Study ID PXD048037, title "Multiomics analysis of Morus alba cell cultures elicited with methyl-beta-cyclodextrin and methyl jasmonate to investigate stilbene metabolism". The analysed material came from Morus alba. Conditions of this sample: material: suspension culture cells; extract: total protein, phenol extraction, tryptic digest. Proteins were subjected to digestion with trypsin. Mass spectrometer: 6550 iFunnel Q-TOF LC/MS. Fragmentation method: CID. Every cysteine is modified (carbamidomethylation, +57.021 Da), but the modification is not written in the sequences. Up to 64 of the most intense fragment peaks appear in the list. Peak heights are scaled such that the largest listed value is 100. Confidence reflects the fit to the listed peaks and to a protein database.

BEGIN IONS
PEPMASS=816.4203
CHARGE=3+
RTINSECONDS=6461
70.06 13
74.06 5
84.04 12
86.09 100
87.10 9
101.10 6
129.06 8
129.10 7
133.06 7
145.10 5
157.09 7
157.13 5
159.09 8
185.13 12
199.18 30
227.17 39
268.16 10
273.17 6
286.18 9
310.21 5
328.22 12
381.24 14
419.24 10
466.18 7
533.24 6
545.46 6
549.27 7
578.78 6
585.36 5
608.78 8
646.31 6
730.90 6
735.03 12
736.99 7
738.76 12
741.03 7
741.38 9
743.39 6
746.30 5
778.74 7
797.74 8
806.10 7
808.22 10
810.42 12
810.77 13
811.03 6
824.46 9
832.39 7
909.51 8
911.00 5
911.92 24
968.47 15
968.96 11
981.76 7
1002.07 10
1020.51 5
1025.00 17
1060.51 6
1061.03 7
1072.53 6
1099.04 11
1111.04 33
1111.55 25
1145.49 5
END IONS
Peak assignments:
y1(2+): 74.06
y6: 743.39
y14(2+): 911.92
y15(2+): 968.47
y16(2+): 1025.00
y17(2+): 1060.51
y18(2+): 1111.04
y18(3+): 741.03
b2: 227.17
b3: 328.22
y9-NH3: 1111.55
b3-H2O: 310.21
a2: 199.18
parent-H2O(3+): 810.42
int. AL: 185.13
int. LTA: 286.18
Imm-E-H2O: 84.04
Imm-L/I: 86.09
Imm-W: 159.09
Imm-L/I M+1: 87.10
Matches:
* LLTALICEYLEWAQLNHTMK (0.90)
Mods: only the fixed ones | Theoretical neutral mass: 2446.2389 Da | Share of listed intensity explained: 53% | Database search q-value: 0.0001 | Protein match: FGFR1 oncogene partner (L484_017238, W9RFJ1) | Residues: 76-95 | Stretches of unproven order: C7-Q14, L15-M19